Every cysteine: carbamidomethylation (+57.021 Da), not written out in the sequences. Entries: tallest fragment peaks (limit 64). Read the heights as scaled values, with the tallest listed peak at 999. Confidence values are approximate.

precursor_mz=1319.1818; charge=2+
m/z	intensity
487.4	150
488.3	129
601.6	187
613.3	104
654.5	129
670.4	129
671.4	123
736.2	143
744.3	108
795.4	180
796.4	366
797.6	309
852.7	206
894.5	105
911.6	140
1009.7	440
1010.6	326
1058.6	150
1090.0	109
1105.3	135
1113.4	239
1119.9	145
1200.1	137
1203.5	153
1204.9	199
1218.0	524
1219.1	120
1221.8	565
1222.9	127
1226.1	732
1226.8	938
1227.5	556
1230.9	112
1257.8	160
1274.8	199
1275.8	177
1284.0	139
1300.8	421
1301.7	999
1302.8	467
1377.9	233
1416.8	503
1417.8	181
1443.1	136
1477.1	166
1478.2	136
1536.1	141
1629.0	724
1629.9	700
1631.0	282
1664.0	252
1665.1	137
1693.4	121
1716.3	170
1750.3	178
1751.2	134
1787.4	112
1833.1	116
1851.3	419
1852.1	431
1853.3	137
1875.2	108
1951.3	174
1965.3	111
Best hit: SVPEQFVTSSVVRPDSASYIVNQK [firm, 99%]
Mods: none
Elemental formula: C116H185N31O39
Monoisotopic mass: 2636.3446 Da
Mass error: +1.7 ppm
Bonds covered: 8 of 23
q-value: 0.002
Protein's organism: Myxococcus xanthus
Neutral mass: 2636.349 Da
Residues whose order the peaks leave open: S1-V2, P3-E4, Q5-V7, T8-V11, P14-D15, S16-Y19, I20-K24
Peaks accounted for: 601.6 y5, 1009.7 y9, 1221.8 y11, 1377.9 y12, 1477.1 y13, 1851.3 y17, 1113.4 y20^2+, 1226.1 y22^2+, 1416.8 b13, 1629.0 b15, 1833.1 y17-18, 670.4 b6-18, 1010.6 y9 13C, 1222.9 y11 13C, 1417.8 b13 13C, 1478.2 y13 13C, 1629.9 b15 13C, 1852.1 y17 13C

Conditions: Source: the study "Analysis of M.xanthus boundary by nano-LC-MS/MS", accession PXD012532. The sample derives from Myxococcus xanthus DK 1622. The sample: strain: DK1622; material: colony cells from interaction zone; medium: CTT agar (1.5%); pairing: wild type with wild type (non-boundary); genotype: wild type. The peptides come from proteins digested with trypsin. Which instrument and fragmentation? LTQ Orbitrap Velos and CID. The fragment scans are low resolution (about ±0.5 m/z).